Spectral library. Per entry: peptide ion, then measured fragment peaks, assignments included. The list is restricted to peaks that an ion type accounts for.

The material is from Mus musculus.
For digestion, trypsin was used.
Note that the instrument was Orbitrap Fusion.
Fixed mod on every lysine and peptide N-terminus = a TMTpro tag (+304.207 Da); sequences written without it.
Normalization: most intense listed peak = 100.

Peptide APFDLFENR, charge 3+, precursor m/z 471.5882
376.253 = 100.0 <b1>
565.274 = 36.8 <y4>
120.081 = 32.4 <imm. F>
735.401 = 24.2 <b4>
348.257 = 23.6 <a1>
289.163 = 22.5 <y2>
418.205 = 17.2 <y3>
175.119 = 14.4 <y1>
678.360 = 11.5 <y5>
272.136 = 9.4 <y2-NH3>
793.384 = 8.7 <y6>
360.157 = 8.0 <int. PFD>
305.215 = 7.2 <intact tag>
Certainty: 99%

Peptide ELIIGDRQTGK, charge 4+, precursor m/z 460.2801
434.258 = 100.0 <b1>
547.342 = 83.7 <b2>
533.304 = 32.5 <y7²⁺>
589.846 = 23.4 <y8²⁺>
660.427 = 19.9 <b3>
406.263 = 17.7 <a1>
519.348 = 12.9 <a2>
305.215 = 12.3 <intact tag>
508.343 = 7.9 <y2>
451.321 = 7.8 <y1>
447.279 = 6.1 <y5²⁺>
632.432 = 6.1 <a3>
329.158 = 5.8 <int. GDR>
609.390 = 5.6 <y3>
504.793 = 4.4 <y6²⁺>
442.241 = 4.4 <int. IGDR>
Certainty: 99%